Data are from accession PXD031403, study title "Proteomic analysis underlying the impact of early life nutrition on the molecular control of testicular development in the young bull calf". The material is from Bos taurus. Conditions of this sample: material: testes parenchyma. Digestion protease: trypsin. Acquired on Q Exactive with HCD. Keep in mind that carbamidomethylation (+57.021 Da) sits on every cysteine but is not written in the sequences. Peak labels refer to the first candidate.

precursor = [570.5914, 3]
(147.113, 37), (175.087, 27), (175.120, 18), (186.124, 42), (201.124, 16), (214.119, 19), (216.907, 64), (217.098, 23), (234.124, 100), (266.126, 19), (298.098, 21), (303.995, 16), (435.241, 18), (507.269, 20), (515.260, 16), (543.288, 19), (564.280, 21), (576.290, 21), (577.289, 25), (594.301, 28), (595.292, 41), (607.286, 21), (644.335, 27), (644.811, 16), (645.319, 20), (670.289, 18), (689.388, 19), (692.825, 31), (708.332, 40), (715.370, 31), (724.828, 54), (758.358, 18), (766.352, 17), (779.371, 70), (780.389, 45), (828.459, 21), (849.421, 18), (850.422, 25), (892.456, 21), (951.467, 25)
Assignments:
y1	175.120
a2	234.124
y3	435.241
y9²⁺	515.260
y5-CH4SO	543.288
y5	607.286
y6-CH4SO	644.335
y11²⁺	644.811
y12-CH4SO²⁺	692.825
y6	708.332
y7-CH4SO	715.370
y12²⁺	724.828
y7	779.371
y8-CH4SO	828.459
y8	892.456
Rank 1: NFCVCHLATGDM[Oxidation]LR
Match probability: 99%
PTMs: oxidation on M12
Chemical formula: C70H112N22O22S3
Calculated mass: 1708.7484 Da
Explained intensity: 44%
Bonds covered: 9 of 13
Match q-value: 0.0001
Observed mass: 1708.752 Da
Order not shown by the fragments: N1-F2, V4-C5, G10-D11, M12-L13